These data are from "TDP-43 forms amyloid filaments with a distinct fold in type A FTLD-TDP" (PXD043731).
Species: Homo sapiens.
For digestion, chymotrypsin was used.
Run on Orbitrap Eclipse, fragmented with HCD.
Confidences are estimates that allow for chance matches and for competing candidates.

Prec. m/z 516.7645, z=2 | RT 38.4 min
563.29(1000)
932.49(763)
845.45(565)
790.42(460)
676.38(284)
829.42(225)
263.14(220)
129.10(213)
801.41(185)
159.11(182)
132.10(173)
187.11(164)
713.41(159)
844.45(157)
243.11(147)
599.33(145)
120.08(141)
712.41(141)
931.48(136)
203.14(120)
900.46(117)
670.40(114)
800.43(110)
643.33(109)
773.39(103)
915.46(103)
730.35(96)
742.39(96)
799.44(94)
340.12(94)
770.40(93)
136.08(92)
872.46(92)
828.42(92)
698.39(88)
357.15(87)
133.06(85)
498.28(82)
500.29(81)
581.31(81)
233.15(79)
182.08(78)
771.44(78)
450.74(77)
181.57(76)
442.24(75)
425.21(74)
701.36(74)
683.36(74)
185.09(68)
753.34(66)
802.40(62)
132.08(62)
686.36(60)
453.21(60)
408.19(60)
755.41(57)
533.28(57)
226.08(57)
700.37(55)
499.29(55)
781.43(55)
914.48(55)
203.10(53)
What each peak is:
120.08: imm. F
226.08: b3-NH3
243.11: b3
263.14: y2
340.12: b4-NH3
357.15: b4
450.74: y8-H2O++
453.21: b5-NH3
563.29: y5
676.38: y6
683.36: b7
742.39: a8
770.40: b8
773.39: y7-NH3
790.42: y7
Rank 1: GGQNIGRSPF
Estimated probability: 0.99
Modified residues: none; Calculated mass: 1031.5148 Da; Precursor error: -0.4 ppm; Intensity explained: 33%; Backbone bonds with an ion: 5 of 9; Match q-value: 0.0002; Observed mass: 1031.514 Da; Residues the ladder does not order: G1-Q3, G6-R7, P9-F10